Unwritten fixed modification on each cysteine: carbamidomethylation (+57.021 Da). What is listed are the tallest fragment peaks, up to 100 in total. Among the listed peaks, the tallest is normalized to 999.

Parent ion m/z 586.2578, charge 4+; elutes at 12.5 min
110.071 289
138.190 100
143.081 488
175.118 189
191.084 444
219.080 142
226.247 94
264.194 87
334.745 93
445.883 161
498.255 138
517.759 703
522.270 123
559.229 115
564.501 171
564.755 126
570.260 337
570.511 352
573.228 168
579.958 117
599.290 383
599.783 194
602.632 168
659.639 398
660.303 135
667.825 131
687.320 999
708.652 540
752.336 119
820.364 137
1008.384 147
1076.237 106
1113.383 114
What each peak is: 175.118: y1 +R, 517.759: y9++, 599.290: y10++ +Y, 667.825: y11++ +H, 659.639: y17+++, 708.652: y18+++ +M[Oxidation], 752.336: y19+++ +M, 564.501: y19++++, 219.080: b2 +SM, 1008.384: b9, 573.228: b10++ +H, 191.084: a2, 570.260: p-CH4SO++++, 110.071: imm(H), 564.755: y19++++ M+1, 570.511: p-CH4SO++++ M+1
Peptide candidates:
1) SMM[Oxidation]GDREGQHYPERHGGPER (confidence 0.90)
Calculated mass: 2341.0076 Da
Error: -2.4 ppm
Matched intensity: 58%
Bond coverage: 7 of 19
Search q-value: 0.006
Protein: Scaffold attachment factor B1 (Safb, D3YXK2)
Protein positions: 792-811
Order not fixed by the main ion series: G4-Q9, P12-E19

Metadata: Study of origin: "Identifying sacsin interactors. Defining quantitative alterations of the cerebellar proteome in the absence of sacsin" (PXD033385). Species listed for the study: Homo sapiens and Mus musculus. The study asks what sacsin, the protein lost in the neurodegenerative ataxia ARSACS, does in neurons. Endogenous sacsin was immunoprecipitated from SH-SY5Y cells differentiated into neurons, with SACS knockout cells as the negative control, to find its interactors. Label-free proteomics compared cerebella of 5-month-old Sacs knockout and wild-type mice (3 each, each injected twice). Experimental condition: strain: C57BL/6; material: cerebellum; genotype: wild type; extract: whole tissue lysate (8 M urea); method: Orbitrap Exploris 480. Cleavage enzyme: trypsin. Fragmentation | HCD.